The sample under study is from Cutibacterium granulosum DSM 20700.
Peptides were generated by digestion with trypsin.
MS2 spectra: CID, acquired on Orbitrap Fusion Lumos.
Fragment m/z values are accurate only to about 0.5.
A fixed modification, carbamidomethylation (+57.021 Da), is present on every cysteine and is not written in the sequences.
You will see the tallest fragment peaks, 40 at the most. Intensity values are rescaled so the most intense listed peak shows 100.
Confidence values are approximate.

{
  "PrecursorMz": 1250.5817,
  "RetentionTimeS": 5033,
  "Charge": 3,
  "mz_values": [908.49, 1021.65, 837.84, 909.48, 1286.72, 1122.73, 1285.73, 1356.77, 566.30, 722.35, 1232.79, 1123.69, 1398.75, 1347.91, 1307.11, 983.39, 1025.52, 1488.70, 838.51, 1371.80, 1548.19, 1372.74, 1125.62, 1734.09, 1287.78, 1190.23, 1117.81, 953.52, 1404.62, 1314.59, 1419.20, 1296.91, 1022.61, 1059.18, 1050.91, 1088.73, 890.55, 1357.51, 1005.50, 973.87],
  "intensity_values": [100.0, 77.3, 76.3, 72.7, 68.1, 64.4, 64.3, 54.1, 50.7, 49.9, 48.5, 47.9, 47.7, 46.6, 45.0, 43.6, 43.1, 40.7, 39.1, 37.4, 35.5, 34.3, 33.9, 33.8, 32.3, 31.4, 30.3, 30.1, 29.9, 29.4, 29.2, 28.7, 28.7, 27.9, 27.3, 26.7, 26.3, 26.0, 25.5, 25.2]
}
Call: WNSISISGYHMQEAGATADIEMAYTLADGVDYIR as its M+1 isotope
Estimated confidence: outside chance, 35%
Could also be: WNSISISGYHMQ(+0.98)EAGATADIEMAYTLADGVDYIR [outside chance, 20%]; WN(+0.98)SISISGYHMQEAGATADIEMAYTLADGVDYIR [outside chance, 15%]
Measured neutral mass: 3748.723 Da (M+1 peak)
Annotation, assuming the first: 566.30 y4; 722.35 y6; 890.55 y8-18; 908.49 y8; 909.48 y8 iso1; 1021.65 y9; 1022.61 y9 iso1; 1122.73 y10; 1123.69 y10 iso1; 1232.79 b23^2; 1285.73 y11; 1356.77 y12; 1404.62 b12